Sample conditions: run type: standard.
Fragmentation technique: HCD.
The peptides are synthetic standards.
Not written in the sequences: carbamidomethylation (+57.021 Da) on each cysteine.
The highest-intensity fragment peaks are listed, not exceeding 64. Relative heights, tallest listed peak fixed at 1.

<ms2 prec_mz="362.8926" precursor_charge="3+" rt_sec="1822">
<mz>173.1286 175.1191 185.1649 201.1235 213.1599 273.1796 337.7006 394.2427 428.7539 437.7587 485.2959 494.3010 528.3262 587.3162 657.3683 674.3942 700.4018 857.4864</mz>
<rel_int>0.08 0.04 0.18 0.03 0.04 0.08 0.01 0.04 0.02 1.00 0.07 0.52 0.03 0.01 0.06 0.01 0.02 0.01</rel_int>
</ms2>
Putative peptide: VLSLETRLR (prob. 99%)
Matched intensity: 99%
Bonds covered: 6 of 8
Precursor neutral mass: 1085.656 Da
Stretches of unproven order: T6-L8
Ions assigned: internal LS-CO at 173.1286, y1+ at 175.1191, a2+ at 185.1649, internal LS at 201.1235, b2+ at 213.1599, y4++ at 273.1796, y5++ at 337.7006, y6++ at 394.2427, y7-H2O++ at 428.7539, y7++ at 437.7587, y8-H2O++ at 485.2959, y8++ at 494.3010, y4-NH3+ at 528.3262, y5-NH3+ at 657.3683, y5+ at 674.3942, y7-NH3+ at 857.4864